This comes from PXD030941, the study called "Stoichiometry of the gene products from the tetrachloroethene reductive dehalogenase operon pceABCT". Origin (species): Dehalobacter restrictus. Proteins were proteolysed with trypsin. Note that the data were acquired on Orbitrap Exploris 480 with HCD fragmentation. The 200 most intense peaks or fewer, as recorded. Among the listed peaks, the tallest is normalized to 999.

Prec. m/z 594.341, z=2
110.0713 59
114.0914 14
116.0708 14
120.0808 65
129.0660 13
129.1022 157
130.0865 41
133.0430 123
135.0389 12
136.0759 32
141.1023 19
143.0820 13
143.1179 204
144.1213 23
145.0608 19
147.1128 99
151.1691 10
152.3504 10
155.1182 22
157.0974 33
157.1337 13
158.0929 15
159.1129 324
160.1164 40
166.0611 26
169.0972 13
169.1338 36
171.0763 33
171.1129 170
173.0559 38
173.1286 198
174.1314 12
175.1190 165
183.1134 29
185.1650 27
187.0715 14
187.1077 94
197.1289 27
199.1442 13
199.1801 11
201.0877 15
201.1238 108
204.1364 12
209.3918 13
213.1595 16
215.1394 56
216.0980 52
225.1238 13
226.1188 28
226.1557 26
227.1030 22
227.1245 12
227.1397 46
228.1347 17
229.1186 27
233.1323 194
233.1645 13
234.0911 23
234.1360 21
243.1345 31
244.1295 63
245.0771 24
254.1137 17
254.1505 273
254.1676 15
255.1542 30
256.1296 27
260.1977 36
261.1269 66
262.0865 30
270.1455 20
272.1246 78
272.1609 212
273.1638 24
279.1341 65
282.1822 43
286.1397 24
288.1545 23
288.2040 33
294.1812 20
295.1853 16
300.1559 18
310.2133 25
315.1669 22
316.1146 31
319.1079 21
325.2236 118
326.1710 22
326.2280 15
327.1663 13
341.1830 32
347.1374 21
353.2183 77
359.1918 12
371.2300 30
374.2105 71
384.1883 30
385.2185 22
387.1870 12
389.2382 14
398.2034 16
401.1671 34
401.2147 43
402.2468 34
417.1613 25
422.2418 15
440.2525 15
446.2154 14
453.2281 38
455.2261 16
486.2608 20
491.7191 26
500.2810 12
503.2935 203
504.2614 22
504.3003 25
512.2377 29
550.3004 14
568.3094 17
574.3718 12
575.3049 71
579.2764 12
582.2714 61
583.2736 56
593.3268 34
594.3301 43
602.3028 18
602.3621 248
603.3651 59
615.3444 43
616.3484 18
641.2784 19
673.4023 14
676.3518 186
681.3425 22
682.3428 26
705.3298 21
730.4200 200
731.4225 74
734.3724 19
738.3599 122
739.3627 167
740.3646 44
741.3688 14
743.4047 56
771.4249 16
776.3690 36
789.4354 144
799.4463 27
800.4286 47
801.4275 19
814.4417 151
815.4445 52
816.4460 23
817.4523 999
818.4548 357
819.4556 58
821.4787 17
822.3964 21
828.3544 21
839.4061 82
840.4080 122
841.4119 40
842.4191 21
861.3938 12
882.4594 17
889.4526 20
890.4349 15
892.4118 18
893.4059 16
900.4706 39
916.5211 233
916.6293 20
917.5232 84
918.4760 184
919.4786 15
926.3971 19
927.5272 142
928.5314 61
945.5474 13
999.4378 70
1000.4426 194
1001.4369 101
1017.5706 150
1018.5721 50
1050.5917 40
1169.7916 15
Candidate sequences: {"GLTVSQVTNLR": "99%"}
Modifications: none; Molecular formula: C50H90N16O17; Calculated mass: 1186.6670 Da; Explained intensity: 40%; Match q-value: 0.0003; From protein: Large ribosomal subunit protein uL10 (rplJ, A0A857DEE6)
Explained peaks: 143.1179 -> a2, 144.1213 -> a2 13C, 158.0929 -> y1-NH3, 171.1129 -> b2, 175.1190 -> y1, 254.1505 -> b3-H2O, 255.1542 -> b3-H2O 13C, 270.1455 -> int TVS-H2O, 272.1609 -> b3, 273.1638 -> b3 13C, 288.1545 -> int TVS, 288.2040 -> y2, 315.1669 -> int VSQ, 353.2183 -> b4-H2O, 371.2300 -> b4, 385.2185 -> y3-NH3, 402.2468 -> y3, 440.2525 -> b5-H2O, 500.2810 -> y9-H2O++, 503.2935 -> y4, 504.3003 -> y4 13C, 568.3094 -> b6-H2O, 602.3621 -> y5, 603.3651 -> y5 13C, 730.4200 -> y6, 731.4225 -> y6 13C, 799.4463 -> y7-H2O, 800.4286 -> y7-NH3, 801.4275 -> y7-NH3 13C, 817.4523 -> y7, 818.4548 -> y7 13C, 819.4556 -> y7 13C2, 900.4706 -> b9, 916.5211 -> y8, 917.5232 -> y8 13C, 1017.5706 -> y9, 1018.5721 -> y9 13C
Likely interfering peptide: SVC[Carbamidomethyl]TGVEMFR, charge 2, m/z 593.27; its peaks: 187.1077 -> b2, 347.1374 -> b3, 453.2281 -> y3, 582.2714 -> y4, 681.3425 -> y5, 738.3599 -> y6, 839.4061 -> y7, 999.4378 -> y8